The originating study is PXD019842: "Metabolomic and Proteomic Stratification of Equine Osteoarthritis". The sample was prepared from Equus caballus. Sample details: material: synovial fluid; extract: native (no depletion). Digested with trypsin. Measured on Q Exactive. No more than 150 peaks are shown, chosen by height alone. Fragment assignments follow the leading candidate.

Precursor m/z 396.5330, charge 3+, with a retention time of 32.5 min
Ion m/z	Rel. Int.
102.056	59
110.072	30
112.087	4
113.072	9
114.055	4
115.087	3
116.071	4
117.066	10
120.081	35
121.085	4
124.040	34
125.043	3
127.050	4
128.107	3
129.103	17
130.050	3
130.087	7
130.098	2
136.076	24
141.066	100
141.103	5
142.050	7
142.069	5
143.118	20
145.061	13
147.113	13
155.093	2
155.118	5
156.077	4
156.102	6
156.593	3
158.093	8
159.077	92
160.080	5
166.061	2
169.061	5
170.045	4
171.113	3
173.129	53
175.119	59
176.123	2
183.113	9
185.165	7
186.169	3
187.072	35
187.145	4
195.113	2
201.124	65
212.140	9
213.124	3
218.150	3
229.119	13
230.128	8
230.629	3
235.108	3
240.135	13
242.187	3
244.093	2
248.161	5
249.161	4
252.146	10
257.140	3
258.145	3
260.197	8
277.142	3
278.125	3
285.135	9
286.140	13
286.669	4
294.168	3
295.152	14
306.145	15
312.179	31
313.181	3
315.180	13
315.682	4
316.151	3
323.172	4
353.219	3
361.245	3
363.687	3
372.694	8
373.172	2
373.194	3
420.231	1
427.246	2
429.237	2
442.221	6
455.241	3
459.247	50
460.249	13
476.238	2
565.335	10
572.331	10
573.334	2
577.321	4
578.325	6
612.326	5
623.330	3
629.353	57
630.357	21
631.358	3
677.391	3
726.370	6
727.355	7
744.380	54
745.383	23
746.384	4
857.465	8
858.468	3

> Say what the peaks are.
y1 +R at 175.119; y2 +H at 312.179; y2++ at 156.593; y3 +F at 459.247; y3++ at 230.128; y4 +L at 572.331; y4++ at 286.669; y5 +G at 629.353; y5++ at 315.180; y6 +D at 744.380; y6++ at 372.694; y7 +L at 857.465; y7++ at 429.237; b2 +GE at 187.072; b3 +G at 244.093; y1-NH3 at 158.093; y2-H2O at 294.168; y2-NH3 at 295.152; y3-NH3 at 442.221; y5-NH3 at 612.326; y6-H2O at 726.370; y6-NH3 at 727.355; y6-H2O++ at 363.687; y7-H2O++ at 420.231; b2-H2O at 169.061; a2 at 159.077; int. GS-CO at 117.066; int. GS-H2O at 127.050; int. GL-CO at 143.118; int. GS at 145.061; int. GL at 171.113; int. SL-CO at 173.129; int. SL-H2O at 183.113; int. SL at 201.124; int. LD at 229.119; int. GSL-H2O at 240.135; int. FH-CO at 257.140; int. GSL at 258.145; int. FH at 285.135; int. LDG at 286.140; int. SLD at 316.151; int. GSLD at 373.172; int. GLFH at 455.241; imm E at 102.056; imm H at 110.072; imm R-NH3 at 112.087; imm F at 120.081; imm F iso1 at 121.085; a2 iso1 at 160.080; y1 iso1 at 176.123; y3++ iso1 at 230.629; y2 iso1 at 313.181; y5++ iso1 at 315.682; y6++ iso1 at 373.194; y3 iso1 at 460.249; y4 iso1 at 573.334; y5 iso1 at 630.357; y5 iso2 at 631.358; y6 iso1 at 745.383; y6 iso2 at 746.384; y7 iso1 at 858.468

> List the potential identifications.
GEGSLDGLFHR
Conf.: confident, 99%

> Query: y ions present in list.
y1, y2, y3, y4, y5, y6 and y7.